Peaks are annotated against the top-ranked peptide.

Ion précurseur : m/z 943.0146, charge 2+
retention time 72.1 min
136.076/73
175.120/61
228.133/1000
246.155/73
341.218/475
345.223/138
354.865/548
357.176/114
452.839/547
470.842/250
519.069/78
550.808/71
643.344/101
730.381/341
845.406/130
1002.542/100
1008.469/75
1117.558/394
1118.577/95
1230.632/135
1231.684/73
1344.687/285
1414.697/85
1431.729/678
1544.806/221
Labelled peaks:
y1+ +R	175.12
y3+ +GI	345.22
y9+	1002.54
y10+ +D	1117.56
y11+ +L	1230.63
y12+ +N	1344.69
y13+ +S	1431.73
y14+ +I	1544.81
b2+ +LN	228.13
b3+ +I	341.22
y13-NH3+	1414.70
Peptide matches:
1) LNIISNLDCVNEVIGIR, probability 0.99
Monoisotopic mass: 1884.0139 Da | Error: +0.4 ppm | Explained intensity: 58% | Backbone bonds with an ion: 9 of 16 | Measured neutral mass: 1884.015 Da | Stretches of unproven order: L1-N2, C9-I14, G15-I16

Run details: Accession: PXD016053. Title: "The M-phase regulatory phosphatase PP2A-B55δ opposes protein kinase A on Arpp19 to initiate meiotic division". The sample was taken from Xenopus laevis. For digestion, trypsin was used. Data were collected on Q Exactive Plus.